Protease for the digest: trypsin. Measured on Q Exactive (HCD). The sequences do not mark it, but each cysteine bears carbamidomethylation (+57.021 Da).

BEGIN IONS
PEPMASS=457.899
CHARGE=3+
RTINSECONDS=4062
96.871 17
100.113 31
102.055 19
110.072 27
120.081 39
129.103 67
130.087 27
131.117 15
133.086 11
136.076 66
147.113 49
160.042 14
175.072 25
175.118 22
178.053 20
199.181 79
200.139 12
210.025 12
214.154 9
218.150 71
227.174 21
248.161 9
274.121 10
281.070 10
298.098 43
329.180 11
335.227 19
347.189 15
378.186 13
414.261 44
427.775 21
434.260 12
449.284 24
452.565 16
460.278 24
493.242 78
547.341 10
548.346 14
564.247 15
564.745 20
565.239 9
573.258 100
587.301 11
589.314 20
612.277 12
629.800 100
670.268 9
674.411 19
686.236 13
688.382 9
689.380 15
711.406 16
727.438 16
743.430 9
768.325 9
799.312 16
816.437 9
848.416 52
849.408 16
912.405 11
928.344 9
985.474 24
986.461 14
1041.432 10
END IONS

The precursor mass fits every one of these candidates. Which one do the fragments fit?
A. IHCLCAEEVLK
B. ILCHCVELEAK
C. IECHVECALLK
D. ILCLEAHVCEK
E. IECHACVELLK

Answer: B (ILCHCVELEAK).

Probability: 0.99
Fragment assignments:
ion	m/z
y9++	573.258
y10++	629.800
a2+	199.181
y8++	493.242
y2+	218.150
y1-H2O+	129.103
y7+	848.416
y1+	147.113
int CH	298.098
y1-NH3+	130.087
H immonium	110.072
y4+	460.278
y8+	985.474
b2+	227.174
y5+	589.314
y9-NH3++	564.745
E immonium	102.055
y9-H2O++	564.247
y3+	347.189
y2-H2O+	200.139
b7+	912.405
y3-H2O+	329.180
int LC	274.121
y6+	688.382